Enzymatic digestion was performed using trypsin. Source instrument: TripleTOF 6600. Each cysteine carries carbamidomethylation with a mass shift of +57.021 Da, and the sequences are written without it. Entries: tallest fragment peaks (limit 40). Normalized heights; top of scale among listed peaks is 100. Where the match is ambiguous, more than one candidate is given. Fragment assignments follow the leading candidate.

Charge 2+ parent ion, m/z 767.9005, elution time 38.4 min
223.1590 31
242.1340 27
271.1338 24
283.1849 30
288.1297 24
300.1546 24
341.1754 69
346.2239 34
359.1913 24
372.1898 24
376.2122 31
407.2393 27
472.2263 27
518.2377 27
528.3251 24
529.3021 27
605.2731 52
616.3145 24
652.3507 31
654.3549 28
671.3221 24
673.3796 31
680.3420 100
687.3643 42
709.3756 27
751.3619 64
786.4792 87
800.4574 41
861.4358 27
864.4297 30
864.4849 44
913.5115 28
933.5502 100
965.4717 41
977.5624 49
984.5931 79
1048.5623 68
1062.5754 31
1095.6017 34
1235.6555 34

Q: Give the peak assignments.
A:
407.2393  y3
680.3420  y6
751.3619  y7
864.4297  y8
977.5624  y9
1048.5623  y10
288.1297  b2
529.3021  y5-CH4SO
687.3643  y7-CH4SO
800.4574  y8-CH4SO
271.1338  internal AQA
300.1546  internal ADL
372.1898  internal TAQA

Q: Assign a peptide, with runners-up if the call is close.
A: WTAQALLASADLM[+15.9949]K
Certainty: 99%
Not ruled out: nothing close

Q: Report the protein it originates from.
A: Eukaryotic translation initiation factor 3 subunit D (COLO4_31457, A0A1R3H4F0), residues 444 to 457.

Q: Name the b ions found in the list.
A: b2.

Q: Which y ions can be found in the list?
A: y3, y6, y7, y8, y9 and y10.